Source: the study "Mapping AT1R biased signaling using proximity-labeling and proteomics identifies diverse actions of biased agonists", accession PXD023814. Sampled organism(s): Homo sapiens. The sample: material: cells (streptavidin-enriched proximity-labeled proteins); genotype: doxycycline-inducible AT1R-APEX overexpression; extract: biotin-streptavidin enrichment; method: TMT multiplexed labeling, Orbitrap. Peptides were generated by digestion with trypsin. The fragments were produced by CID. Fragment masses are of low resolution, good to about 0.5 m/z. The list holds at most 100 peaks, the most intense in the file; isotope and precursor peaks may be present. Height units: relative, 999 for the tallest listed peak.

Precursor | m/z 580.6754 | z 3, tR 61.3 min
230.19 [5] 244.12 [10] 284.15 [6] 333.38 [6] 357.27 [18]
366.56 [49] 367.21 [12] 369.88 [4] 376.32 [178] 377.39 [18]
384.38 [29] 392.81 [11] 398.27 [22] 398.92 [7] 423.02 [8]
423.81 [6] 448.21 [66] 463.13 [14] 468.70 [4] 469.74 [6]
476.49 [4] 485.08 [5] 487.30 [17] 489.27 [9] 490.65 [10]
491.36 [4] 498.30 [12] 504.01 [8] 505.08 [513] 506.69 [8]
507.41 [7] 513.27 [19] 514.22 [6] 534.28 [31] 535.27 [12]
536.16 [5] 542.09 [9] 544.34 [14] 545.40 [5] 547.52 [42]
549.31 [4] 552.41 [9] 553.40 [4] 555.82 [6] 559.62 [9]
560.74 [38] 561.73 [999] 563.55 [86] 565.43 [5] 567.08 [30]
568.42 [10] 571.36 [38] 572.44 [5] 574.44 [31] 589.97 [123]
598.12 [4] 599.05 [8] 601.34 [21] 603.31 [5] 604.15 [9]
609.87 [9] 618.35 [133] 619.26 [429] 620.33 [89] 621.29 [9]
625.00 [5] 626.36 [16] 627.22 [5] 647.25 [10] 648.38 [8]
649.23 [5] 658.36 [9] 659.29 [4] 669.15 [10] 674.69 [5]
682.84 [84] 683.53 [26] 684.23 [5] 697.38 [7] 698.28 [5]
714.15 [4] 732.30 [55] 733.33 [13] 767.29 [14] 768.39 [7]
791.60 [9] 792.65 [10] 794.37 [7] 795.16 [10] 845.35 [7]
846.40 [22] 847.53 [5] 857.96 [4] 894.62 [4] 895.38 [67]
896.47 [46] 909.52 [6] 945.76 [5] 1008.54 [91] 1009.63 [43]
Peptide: [TMT6plex]-YGLGFQIIGGEK[TMT6plex] (prob. 0.99)
PTMs: a TMT 6/10/11-plex tag on the N-terminus and a TMT 6/10/11-plex tag on K12
Elemental formula: C76[13C]8H132N16[15N]2O21
Calculated monoisotopic mass: 1739.0024 Da
Error: +1.2 ppm
Share of listed intensity explained: 76%
Cleavages seen: 8 of 11
Neutral mass: 1739.004 Da
Residues whose order the peaks leave open: Y1-L3, F5-Q6
Annotated peaks: y1 (376.32), y4 (619.26), y5 (732.30), y8^2+ (560.74), b3 (563.55), b6 (895.38), b6^2+ (448.21), b7 (1008.54), b8^2+ (561.73), b9^2+ (589.97), b10^2+ (618.35), b11^2+ (682.84), y4-H2O (601.34), y2 or b7^2+ (505.08), y1 isotope (377.39), y5 isotope (733.33), b6 isotope (896.47), b7 isotope (1009.63)